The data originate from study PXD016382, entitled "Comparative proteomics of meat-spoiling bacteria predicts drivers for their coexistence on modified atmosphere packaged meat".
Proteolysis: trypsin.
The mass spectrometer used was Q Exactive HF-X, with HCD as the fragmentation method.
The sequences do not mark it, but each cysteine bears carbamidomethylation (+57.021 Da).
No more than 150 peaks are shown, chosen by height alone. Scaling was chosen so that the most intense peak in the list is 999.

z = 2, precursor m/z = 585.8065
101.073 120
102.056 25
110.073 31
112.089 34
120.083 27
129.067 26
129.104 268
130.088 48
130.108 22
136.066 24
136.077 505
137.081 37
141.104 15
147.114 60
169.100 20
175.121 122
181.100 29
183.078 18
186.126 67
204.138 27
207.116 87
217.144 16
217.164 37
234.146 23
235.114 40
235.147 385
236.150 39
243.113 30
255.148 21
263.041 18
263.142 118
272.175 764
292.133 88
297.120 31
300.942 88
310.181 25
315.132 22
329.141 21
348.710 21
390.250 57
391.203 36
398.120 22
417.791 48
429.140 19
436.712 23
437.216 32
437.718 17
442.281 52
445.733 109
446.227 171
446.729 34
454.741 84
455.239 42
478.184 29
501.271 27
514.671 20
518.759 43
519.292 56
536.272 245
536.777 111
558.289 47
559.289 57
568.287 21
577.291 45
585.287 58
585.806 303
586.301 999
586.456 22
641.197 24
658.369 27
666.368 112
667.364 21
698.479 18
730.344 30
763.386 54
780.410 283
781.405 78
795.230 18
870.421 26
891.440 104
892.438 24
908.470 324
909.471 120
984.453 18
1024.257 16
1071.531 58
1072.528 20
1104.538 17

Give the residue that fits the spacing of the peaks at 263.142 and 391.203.
Here the gap is 128.061, a match for glutamine (Q) with its residue mass of 128.059.

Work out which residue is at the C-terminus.
Arginine (R).

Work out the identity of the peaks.
175.121 = y1+ +R, 390.250 = y3+ +SK, 519.292 = y4+ +E, 666.368 = y5+ +F, 780.410 = y6+ +N, 908.470 = y7+ +Q, 454.741 = y7++, 1071.531 = y8+ +Y, 536.272 = y8++, 263.142 = b2+ +VY, 391.203 = b3+ +Q, 763.386 = y6-NH3+, 891.440 = y7-NH3+, 445.733 = y7-H2O++, 446.227 = y7-NH3++, 235.147 = a2+, 577.291 = p-NH3++, 585.806 = p++, 243.113 = int QN, 292.133 = int YQ, 101.073 = imm. Q, 102.056 = imm. E, 112.089 = imm. R-NH3, 120.083 = imm. F, 136.077 = imm. Y, 137.081 = imm. Y isotope, 236.150 = a2+ isotope, 446.729 = y7-NH3++ isotope, 455.239 = y7++ isotope, 536.777 = y8++ isotope, 892.438 = y7-NH3+ isotope, 909.471 = y7+ isotope, 1072.528 = y8+ isotope

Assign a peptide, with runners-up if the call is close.
VYQNFESKR
Chance of being right: 0.99

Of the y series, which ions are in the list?
y1, y3, y4, y5, y6, y7 and y8.

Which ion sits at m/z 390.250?
At m/z 390.250 the ion is y3+, which denotes the last 3 residues (SKR), charge 1+.

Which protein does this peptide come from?
MgtC/SapB family protein (RAK27_15490, A0AAW9JWP9, Carnobacterium maltaromaticum), residues 173 to 181.